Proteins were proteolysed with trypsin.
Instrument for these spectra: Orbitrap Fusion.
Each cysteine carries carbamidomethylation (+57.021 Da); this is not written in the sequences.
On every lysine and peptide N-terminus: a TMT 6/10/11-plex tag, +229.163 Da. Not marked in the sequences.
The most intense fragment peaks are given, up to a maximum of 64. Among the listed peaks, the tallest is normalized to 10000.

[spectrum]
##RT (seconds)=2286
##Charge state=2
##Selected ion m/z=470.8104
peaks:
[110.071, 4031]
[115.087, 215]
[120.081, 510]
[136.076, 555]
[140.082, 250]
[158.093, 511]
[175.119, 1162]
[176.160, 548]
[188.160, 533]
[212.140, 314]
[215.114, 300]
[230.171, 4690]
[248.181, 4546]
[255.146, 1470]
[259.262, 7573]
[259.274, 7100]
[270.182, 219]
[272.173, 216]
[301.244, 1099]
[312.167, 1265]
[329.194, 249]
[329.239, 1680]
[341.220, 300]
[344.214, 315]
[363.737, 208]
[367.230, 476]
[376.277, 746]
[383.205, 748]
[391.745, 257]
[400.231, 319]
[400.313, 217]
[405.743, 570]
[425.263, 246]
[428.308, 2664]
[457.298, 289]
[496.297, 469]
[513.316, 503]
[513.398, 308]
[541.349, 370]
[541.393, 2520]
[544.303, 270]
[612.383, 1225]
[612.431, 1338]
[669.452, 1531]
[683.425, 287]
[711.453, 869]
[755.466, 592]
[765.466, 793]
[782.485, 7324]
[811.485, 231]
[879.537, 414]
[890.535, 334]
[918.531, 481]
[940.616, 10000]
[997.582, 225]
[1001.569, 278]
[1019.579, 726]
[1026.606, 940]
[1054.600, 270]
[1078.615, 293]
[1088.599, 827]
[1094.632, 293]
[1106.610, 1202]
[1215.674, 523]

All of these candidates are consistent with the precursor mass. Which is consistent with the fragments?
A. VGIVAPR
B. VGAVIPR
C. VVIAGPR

C
b and y ions that find a matching peak: 5 for A, 6 for B and 11 for C.

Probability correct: 99%
Peak labels: y1 +R = 175.119, y2 +P = 272.173, y3 +G = 329.194, y4 +A = 400.231, y5 +I = 513.316, y6 +V = 612.383, b1 +V = 329.239, b2 +V = 428.308, b3 +I = 541.393, b4 +A = 612.431, b5 +G = 669.452, y1-NH3 = 158.093, y2-NH3 = 255.146, y3-NH3 = 312.167, y4-NH3 = 383.205, a1 = 301.244, a2 = 400.313, a3 = 513.398, precursor = 940.616, internal VIAG = 341.220, whole tag = 230.171